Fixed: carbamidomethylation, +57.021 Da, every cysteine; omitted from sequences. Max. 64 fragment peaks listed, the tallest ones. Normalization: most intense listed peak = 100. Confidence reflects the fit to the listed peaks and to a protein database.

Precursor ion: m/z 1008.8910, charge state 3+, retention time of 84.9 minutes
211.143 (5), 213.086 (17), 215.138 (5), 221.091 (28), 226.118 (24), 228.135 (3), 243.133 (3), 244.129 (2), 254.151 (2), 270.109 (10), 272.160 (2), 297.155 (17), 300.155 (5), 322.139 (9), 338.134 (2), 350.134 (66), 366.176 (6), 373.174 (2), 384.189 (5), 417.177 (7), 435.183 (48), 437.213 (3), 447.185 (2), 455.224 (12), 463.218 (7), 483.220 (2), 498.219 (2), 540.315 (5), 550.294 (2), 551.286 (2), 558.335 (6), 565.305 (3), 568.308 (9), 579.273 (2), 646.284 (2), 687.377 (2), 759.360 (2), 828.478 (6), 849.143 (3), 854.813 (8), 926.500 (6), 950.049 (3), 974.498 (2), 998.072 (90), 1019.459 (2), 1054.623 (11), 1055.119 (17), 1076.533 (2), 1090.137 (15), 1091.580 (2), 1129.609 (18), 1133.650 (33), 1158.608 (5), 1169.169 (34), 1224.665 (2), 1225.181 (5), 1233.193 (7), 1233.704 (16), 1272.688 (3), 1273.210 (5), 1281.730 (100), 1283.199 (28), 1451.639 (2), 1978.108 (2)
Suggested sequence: YGEIPQASAIPLEYLALLRPAAEGAAALR, probability 90%
Modifications: none; Molecular formula: C138H222N36O40; Theoretical neutral mass: 3023.6444 Da; Protein match: Uncharacterized protein (PTTT1_LOCUS40719, A0A8J9SDX5); Protein positions: 95-123; Taxon: Phaeodactylum tricornutum
Annotation: 558.335 -> y6; 687.377 -> y7; 926.500 -> y10; 828.478 -> y16^2+; 998.072 -> y19^2+; 1054.623 -> y20^2+; 1090.137 -> y21^2+; 1133.650 -> y22^2+; 1169.169 -> y23^2+; 1233.193 -> y24^2+; 1281.730 -> y25^2+; 221.091 -> b2; 350.134 -> b3; 463.218 -> b4; 759.360 -> b7; 1978.108 -> y19-NH3; 1224.665 -> y24-NH3^2+; 1273.210 -> y25-NH3^2+; 322.139 -> a3; 211.143 -> int. IP; 215.138 -> int. EI-CO; 226.118 -> int. PQ; 243.133 -> int. EI; 254.151 -> int. SAI-H2O; 272.160 -> int. SAI; 297.155 -> int. PQA; 300.155 -> int. GEI; 384.189 -> int. PQAS; 455.224 -> int. PQASA; 568.308 -> int. PQASAI; 1055.119 -> y20^2+ M+1; 1233.704 -> y24^2+ M+1

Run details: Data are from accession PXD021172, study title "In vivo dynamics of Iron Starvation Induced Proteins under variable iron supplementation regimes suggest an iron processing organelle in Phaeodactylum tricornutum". Source species: Phaeodactylum tricornutum. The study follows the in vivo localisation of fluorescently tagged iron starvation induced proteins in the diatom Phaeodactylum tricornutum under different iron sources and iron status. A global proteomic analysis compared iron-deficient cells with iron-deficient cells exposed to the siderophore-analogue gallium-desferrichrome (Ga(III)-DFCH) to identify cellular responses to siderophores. Experimental condition: material: cells. The protein sample was treated with trypsin for digestion. Which instrument? Q Exactive Plus.